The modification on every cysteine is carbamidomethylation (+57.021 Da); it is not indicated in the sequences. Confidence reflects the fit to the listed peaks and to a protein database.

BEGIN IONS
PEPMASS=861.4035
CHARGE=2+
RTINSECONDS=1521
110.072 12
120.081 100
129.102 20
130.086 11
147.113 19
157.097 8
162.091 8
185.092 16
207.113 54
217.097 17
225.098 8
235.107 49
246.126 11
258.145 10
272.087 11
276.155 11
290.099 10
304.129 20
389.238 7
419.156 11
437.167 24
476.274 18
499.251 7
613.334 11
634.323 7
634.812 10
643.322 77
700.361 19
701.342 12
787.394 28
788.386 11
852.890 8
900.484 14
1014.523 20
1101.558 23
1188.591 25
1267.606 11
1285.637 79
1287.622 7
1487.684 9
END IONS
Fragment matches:
147.113	y1+
276.155	y2+
389.238	y3+
476.274	y4+
613.334	y5+
700.361	y6+
787.394	y7+
900.484	y8+
1014.523	y9+
1101.558	y10+
1188.591	y11+
1285.637	y12+
643.322	y12++
1487.684	y14+
235.107	b2+
437.167	b4+
129.102	y1-H2O+
130.086	y1-NH3+
258.145	y2-H2O+
499.251	y9-NH3++
634.323	y12-H2O++
634.812	y12-NH3++
217.097	b2-H2O+
304.129	b3-H2O+
419.156	b4-H2O+
207.113	a2+
852.890	precursor-NH3++
157.097	PS-CO internal
185.092	PS internal
225.098	SH internal
272.087	SSD-H2O internal
290.099	SSD internal
110.072	H immonium
120.081	F immonium
Candidate: FSSDPSSNLSSHSLEK
Confidence in the match: 99%
Chemical formula: C72H112N20O29 | Theoretical neutral mass: 1720.7904 Da | Cleavages seen: 13 of 15 | From protein: Extracellular serine/threonine protein kinase FAM20C (FAM20C, Q8IXL6) | Taxon: Homo sapiens | Measured neutral mass: 1720.792 Da | Specificity: one end was not made by the enzyme | Order not shown by the fragments: F1-S2, S3-D4

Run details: The sample material stems from Homo sapiens. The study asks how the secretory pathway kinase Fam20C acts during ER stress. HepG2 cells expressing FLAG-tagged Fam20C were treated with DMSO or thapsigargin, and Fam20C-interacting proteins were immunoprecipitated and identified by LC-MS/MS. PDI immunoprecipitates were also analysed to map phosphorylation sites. Conditions of this sample: strain: HepG2; material: cells; genotype: FLAG-tagged Fam20C overexpression; extract: anti-FLAG immunoprecipitation, in-gel digest. The proteins had been digested by trypsin. Precursors were fragmented using HCD; instrument: Q Exactive.